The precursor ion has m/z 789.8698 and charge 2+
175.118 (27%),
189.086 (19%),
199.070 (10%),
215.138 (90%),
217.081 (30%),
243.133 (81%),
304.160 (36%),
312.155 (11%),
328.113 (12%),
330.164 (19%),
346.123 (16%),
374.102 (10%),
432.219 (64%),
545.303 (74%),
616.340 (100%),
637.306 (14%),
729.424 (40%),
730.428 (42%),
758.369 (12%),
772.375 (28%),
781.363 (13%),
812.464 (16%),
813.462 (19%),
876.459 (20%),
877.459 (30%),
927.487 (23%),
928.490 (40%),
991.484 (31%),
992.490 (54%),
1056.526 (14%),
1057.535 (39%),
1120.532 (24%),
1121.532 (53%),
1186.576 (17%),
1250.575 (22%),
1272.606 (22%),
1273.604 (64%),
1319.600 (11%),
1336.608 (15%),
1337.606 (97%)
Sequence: IESEEDM[Oxidation]LALQER
Estimated confidence: almost certain
Not ruled out: n/a
Molecular formula: C64H107N17O27S
Monoisotopic mass: 1577.7243 Da
Mass error: +0.5 ppm
Explained intensity: 58%
Bond coverage: 11 of 12
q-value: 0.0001
From protein: peptidyl-tRNA hydrolase (KIW84_074054, A0A9D4VR98)
Residues: 134-146
Precursor neutral mass: 1577.725 Da
Order not shown by the fragments: I1-E2
Fragment annotation: 175.12 y(1), 304.16 y(2), 432.22 y(3), 545.30 y(4), 616.34 y(5), 729.42 y(6), 876.46 y(7), 991.48 y(8), 1120.53 y(9), 1336.61 y(11), 243.13 b(2), 330.16 b(3), 812.46 y(7)-CH4SO, 927.49 y(8)-CH4SO, 1056.53 y(9)-CH4SO, 1272.61 y(11)-CH4SO, 312.16 b(3)-H2O, 215.14 a(2), 189.09 ES-CO internal, 199.07 ES-H2O internal, 217.08 ES internal, 328.11 ESE-H2O internal, 346.12 ESE internal

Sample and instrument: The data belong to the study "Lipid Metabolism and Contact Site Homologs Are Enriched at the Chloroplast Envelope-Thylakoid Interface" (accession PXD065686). organism=Lathyrus oleraceus. The sample: material: chloroplast membrane fraction; extract: sucrose gradient membrane fraction, in-gel tryptic digest. The protease used was trypsin. For these measurements the instrument was Orbitrap Eclipse.